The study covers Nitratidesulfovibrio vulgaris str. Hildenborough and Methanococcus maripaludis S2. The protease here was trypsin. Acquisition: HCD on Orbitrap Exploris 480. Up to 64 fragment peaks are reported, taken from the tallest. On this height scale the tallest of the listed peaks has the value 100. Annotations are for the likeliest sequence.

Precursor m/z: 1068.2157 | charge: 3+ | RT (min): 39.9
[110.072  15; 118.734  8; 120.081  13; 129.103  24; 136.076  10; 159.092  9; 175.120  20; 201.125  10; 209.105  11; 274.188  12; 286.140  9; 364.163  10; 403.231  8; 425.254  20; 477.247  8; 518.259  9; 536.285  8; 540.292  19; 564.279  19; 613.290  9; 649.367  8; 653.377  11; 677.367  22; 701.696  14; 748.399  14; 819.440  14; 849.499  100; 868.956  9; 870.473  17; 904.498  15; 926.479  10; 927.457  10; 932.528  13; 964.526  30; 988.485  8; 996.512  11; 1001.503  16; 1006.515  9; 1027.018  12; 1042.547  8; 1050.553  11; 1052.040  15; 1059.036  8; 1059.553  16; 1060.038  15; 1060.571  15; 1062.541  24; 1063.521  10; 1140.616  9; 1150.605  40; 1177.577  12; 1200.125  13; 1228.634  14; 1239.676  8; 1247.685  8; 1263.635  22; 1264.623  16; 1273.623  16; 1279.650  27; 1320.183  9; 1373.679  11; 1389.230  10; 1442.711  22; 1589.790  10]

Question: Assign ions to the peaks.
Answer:
* 110.072 = immonium H
* 120.081 = immonium F
* 136.076 = immonium Y
* 159.092 = immonium W
* 175.120 = y1
* 201.125 = b2
* 274.188 = y2
* 364.163 = int. PEH
* 403.231 = y3
* 425.254 = y7++
* 477.247 = int. PEHI
* 536.285 = a5
* 540.292 = y4
* 564.279 = b5
* 649.367 = a6
* 653.377 = y5
* 677.367 = b6
* 748.399 = b7
* 819.440 = b8
* 849.499 = y7
* 932.528 = b9
* 964.526 = y8
* 1001.503 = y24+++
* 1027.018 = b17++
* 1060.571 = b10
* 1062.541 = p-NH3+++
* 1063.521 = y16-NH3++
* 1150.605 = y9
* 1177.577 = b19++
* 1263.635 = y20++
* 1279.650 = y10
* 1320.183 = y21++
* 1442.711 = y11
* 1589.790 = y12

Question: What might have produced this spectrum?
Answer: LSPEHIAALQKDFYFYEWDPVLHEVR
ID confidence: near certain